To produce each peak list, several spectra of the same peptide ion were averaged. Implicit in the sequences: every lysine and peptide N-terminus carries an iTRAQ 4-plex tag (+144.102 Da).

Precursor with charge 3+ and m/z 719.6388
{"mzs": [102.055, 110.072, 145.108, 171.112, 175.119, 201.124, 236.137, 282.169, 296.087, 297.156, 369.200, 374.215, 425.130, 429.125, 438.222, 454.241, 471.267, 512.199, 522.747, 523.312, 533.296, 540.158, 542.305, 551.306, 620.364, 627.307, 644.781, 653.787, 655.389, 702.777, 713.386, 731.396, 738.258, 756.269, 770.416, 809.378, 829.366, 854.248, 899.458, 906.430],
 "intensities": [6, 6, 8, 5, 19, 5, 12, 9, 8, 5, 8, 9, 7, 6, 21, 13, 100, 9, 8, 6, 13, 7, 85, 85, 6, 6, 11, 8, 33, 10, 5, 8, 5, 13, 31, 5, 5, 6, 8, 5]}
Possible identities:
1) HSS[+79.9663]LPTES[+79.9663]DEDIAPAQR (50%)
2) HSS[+79.9663]LPT[+79.9663]ESDEDIAPAQR (30%)
3) HSSLPT[+79.9663]ES[+79.9663]DEDIAPAQR (10%)
These differ only in where the modification sits.
Protein match: AP-3 complex subunit delta-1 (Ap3d1, O54774)
Residues: 753-769
Organism: Mus musculus
Matched peaks for the first candidate:
  471.267 y4+
  542.305 y5+
  551.306 b4-H3PO4+
  655.389 y6+
  770.416 y7+
  438.222 b3-H3PO4+
  175.119 y1+
  454.241 y4-NH3+
  236.137 y4++
  702.777 b11-H3PO4++
  374.215 y3+
  282.169 b1+
  899.458 y8+
  369.200 b2+
  145.108 cleaved tag
  110.072 Imm-H
  102.055 Imm-E
  297.156 int. PAQ
  829.366 b6-H2O+

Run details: The sample derives from Mus musculus. For these spectra the fragmentation method was HCD.